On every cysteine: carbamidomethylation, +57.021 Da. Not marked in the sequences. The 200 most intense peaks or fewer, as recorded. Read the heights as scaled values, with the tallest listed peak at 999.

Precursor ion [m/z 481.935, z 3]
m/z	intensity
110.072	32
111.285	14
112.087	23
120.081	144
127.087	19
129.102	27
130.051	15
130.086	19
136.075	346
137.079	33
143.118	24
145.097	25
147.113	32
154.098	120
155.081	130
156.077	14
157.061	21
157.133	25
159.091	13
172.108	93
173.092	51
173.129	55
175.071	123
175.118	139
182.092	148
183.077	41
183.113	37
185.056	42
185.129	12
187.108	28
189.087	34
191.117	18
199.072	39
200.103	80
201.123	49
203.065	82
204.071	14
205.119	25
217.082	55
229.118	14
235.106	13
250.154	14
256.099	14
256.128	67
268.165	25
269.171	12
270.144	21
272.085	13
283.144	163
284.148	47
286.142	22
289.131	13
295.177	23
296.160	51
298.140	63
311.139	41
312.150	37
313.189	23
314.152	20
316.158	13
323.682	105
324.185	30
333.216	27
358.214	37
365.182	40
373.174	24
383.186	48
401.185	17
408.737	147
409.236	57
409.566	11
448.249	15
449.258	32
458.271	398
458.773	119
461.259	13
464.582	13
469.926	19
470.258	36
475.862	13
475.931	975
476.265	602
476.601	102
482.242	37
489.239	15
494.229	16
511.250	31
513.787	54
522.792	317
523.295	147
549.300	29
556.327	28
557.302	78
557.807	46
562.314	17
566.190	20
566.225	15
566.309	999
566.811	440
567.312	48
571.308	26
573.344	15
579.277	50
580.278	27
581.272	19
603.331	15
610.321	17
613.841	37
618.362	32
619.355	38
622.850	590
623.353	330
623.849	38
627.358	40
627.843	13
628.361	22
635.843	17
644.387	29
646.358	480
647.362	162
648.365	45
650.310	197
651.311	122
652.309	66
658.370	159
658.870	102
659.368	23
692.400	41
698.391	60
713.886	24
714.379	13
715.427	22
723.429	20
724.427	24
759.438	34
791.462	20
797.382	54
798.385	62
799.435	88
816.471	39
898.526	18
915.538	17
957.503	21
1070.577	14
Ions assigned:
175.118: y1
573.344: y4
644.387: y5
715.427: y6
358.214: y6^2
816.471: y7
408.737: y7^2
915.538: y8
458.271: y8^2
522.792: y9^2
566.309: y10^2
622.850: y11^2
658.370: y12^2
200.103: b2
313.189: b3
627.358: y5-NH3
698.391: y6-NH3
799.435: y7-NH3
513.787: y9-H2O^2
557.302: y10-H2O^2
613.841: y11-H2O^2
182.092: b2-H2O
183.077: b2-NH3
295.177: b3-H2O
296.160: b3-NH3
511.250: b5-H2O
610.321: b6-H2O
562.314: b11-NH3^2
172.108: a2
475.931: p-H2O^3
145.097: int. TA-CO
155.081: int. TA-H2O
157.133: int. AL-CO
173.092: int. TA
173.129: int. LS-CO
183.113: int. LS-H2O
185.129: int. AL
189.087: int. SE-CO
199.072: int. SE-H2O
201.123: int. LS
217.082: int. SE
229.118: int. EV
112.087: imm(R-NH3)
409.236: y7^2 13C
458.773: y8^2 13C
476.265: p-H2O^3 13C
476.601: p-H2O^3 13C2
523.295: y9^2 13C
557.807: y10-H2O^2 13C
566.811: y10^2 13C
567.312: y10^2 13C2
623.353: y11^2 13C
623.849: y11^2 13C2
628.361: y5-NH3 13C
658.870: y12^2 13C
659.368: y12^2 13C2
Suggested sequence: QALSEVTAALRER (confidence 0.99)
Modified residues: none | Chemical formula: C60H106N20O21 | Calculated monoisotopic mass: 1442.7841 Da | Intensity explained: 65%

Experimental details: Species listed for the study: Homo sapiens and Mus musculus. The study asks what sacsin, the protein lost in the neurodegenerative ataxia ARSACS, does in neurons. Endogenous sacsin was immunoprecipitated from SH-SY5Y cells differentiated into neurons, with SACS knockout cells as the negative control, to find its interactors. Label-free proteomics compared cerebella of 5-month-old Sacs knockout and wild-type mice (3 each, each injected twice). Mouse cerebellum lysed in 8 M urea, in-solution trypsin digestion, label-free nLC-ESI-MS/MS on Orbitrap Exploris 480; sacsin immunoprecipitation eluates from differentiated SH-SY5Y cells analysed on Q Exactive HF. Sample conditions: strain: C57BL/6; material: cerebellum; genotype: wild type; extract: whole tissue lysate (8 M urea); method: Orbitrap Exploris 480. Proteolysis was carried out with trypsin. Method used for fragmentation: HCD.